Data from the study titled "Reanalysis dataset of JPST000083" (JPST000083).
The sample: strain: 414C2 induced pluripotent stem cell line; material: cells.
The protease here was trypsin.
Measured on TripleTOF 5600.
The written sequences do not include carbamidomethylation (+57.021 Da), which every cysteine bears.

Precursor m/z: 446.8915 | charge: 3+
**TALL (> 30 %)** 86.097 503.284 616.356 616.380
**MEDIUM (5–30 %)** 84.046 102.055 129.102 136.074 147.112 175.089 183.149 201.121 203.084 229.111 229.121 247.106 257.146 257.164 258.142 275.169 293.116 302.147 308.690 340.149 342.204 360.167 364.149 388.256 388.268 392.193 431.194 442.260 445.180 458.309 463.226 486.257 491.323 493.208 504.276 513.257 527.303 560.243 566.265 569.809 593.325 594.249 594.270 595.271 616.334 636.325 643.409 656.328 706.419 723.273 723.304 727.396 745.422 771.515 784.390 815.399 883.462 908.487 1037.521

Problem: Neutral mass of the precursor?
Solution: First m/z − 1.00728, then × 3: 1337.653 Da.

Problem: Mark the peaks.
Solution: 147.112 -> y1 +K, 275.169 -> y2 +Q, 388.256 -> y3 +L, 503.284 -> y4 +D, 616.356 -> y5 +I, 308.690 -> y5++, 745.422 -> y6 +E, 908.487 -> y7 +Y, 1037.521 -> y8 +E, 203.084 -> b2 +AM, 431.194 -> b4 +VE, 594.249 -> b5 +Y, 723.304 -> b6 +E, 129.102 -> y1-H2O, 258.142 -> y2-NH3, 486.257 -> y4-NH3, 727.396 -> y6-H2O, 175.089 -> a2, 566.265 -> a5, 293.116 -> int(EY), 342.204 -> int(IDL), 84.046 -> imm. E-H2O, 86.097 -> imm. L/I, 102.055 -> imm. E, 136.074 -> imm. Y

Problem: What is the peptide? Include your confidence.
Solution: AMVEYEIDLQK (very strong)

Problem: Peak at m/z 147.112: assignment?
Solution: The ion at m/z 147.112 is y1, corresponding to the last residue (K), charge 1+.

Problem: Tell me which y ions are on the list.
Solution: y1, y2, y3, y4, y5, y6, y7 and y8.

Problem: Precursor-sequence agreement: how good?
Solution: Calculated m/z 446.8918 implies an error of -0.8 ppm.

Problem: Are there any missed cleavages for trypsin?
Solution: No site was missed.